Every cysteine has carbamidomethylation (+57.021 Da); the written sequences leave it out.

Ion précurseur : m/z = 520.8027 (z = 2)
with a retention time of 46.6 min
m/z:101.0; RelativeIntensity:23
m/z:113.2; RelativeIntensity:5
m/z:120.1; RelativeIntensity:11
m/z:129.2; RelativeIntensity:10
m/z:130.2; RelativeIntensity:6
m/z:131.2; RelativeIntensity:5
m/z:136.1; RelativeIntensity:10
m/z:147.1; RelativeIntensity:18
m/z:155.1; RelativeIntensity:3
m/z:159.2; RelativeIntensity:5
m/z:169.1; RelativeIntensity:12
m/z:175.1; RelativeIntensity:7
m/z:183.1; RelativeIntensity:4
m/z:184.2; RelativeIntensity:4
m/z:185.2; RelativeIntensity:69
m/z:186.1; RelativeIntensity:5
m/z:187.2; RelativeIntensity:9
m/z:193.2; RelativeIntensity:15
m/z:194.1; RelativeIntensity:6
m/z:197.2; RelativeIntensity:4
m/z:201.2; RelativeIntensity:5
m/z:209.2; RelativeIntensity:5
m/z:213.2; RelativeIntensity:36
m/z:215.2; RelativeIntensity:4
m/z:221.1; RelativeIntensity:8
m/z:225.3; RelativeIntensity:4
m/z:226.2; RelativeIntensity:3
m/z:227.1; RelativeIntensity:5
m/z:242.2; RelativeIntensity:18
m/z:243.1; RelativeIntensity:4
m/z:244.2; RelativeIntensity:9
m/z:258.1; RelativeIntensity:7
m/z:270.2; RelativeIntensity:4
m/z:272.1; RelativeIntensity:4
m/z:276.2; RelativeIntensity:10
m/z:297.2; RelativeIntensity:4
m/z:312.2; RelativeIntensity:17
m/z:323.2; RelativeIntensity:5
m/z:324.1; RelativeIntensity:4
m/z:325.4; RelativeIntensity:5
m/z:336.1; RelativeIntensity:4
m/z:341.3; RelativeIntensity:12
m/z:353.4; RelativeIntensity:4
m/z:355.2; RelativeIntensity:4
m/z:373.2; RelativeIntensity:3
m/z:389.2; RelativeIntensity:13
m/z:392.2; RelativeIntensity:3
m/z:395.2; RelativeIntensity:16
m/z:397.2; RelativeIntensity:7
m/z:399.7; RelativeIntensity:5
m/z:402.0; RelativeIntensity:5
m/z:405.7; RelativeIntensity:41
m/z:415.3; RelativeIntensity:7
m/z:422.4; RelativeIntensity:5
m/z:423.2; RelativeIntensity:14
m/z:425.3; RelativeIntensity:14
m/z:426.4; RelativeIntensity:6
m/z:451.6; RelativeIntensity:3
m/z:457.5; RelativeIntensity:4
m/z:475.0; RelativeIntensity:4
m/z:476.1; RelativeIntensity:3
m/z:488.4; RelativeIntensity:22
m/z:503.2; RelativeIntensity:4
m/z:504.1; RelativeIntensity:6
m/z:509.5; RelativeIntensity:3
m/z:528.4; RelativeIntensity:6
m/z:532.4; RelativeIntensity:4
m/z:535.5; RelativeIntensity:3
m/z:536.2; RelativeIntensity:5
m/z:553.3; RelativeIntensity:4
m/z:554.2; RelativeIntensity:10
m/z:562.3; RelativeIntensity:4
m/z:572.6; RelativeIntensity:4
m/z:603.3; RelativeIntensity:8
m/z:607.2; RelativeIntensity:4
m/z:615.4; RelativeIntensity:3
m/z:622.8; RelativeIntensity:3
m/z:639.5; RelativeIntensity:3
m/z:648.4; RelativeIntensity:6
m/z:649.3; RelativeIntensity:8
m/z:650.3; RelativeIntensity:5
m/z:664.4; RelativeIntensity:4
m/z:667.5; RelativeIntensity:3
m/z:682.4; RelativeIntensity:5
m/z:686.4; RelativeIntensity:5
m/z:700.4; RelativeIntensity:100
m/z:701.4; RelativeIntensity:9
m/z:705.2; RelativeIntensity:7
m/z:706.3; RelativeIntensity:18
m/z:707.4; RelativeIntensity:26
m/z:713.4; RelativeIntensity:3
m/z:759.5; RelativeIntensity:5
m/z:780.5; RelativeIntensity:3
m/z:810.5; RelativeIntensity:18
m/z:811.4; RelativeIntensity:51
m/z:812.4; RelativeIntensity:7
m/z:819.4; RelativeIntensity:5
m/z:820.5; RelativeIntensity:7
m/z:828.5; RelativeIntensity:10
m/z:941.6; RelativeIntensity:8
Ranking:
1) VLQPDVLEK	high
Calculated mass: 1039.5914 Da
Precursor error: -0.5 ppm
Share of listed intensity explained: 46%
Cleavages seen: 8 of 8
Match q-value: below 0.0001
From protein: Uncharacterized protein (SPN3US_0219, G5DEW2)
Precursor neutral mass: 1039.591 Da
Order taken from the database: none
Peaks accounted for: 129.2: y1-18; 147.1: y1; 185.2: a2; 213.2: b2; 276.2: y2; 323.2: b3-18; 341.3: b3; 389.2: y3; 405.7: y7-18^2; 488.4: y4; 553.3: b5; 603.3: y5; 682.4: y6-18; 700.4: y6; 701.4: y6 M+1; 810.5: y7-18; 811.4: y7-17; 812.4: y7-17 M+1; 828.5: y7; 941.6: y8

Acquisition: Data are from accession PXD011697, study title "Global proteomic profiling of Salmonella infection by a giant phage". Derived from Salmonella phage SPN3US. Experimental condition: material: cells; medium: M9CA medium with glucose. Proteolytic enzyme: trypsin. MS/MS acquired on Orbitrap Fusion Lumos. Fragment tolerance: 0.5 m/z.